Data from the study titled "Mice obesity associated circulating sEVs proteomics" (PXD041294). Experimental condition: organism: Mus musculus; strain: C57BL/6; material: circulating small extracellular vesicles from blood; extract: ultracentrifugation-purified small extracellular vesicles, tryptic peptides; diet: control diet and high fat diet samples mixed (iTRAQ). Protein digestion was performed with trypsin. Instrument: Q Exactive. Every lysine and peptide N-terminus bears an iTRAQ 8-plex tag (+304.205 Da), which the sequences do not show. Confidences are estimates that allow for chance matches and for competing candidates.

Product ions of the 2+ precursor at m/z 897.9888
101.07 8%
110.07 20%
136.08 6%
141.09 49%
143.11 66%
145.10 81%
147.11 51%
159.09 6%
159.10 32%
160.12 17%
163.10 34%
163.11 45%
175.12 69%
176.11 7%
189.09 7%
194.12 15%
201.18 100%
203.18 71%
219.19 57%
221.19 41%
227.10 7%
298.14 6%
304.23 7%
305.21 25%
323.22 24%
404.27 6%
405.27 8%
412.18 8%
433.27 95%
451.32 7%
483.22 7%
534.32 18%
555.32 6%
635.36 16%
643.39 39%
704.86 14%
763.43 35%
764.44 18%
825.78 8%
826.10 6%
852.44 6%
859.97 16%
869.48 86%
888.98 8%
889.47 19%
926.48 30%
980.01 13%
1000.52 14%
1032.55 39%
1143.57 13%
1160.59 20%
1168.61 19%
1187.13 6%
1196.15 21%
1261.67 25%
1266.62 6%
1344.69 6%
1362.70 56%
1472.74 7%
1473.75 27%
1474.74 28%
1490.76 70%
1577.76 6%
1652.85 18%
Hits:
- QTTQYPEANALVR: 99%
Mods: only the fixed ones
Elemental formula: C71[13C]7H127N22[15N]O25
Backbone bonds with an ion: 7 of 12
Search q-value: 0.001
Neutral mass: 1793.963 Da
Stretches of unproven order: P6-E7, A8-V12
Peak labels: 175.12 [y1 +R]; 643.39 [y6]; 869.48 [y8 +PE]; 1032.55 [y9 +Y]; 1160.59 [y10 +Q]; 1261.67 [y11 +T]; 1362.70 [y12 +T]; 433.27 [b1 +Q]; 534.32 [b2 +T]; 635.36 [b3 +T]; 763.43 [b4 +Q]; 926.48 [b5 +Y]; 555.32 [y5-NH3]; 852.44 [y8-NH3]; 1143.57 [y10-NH3]; 1344.69 [y12-H2O]; 405.27 [a1]; 888.98 [precursor-H2O 2+]; 889.47 [precursor-NH3 2+]; 298.14 [int(PEA)]; 412.18 [int(PEAN)]; 483.22 [int(PEANA)]; 101.07 [Q immonium]; 136.08 [Y immonium]; 305.21 [tag ion]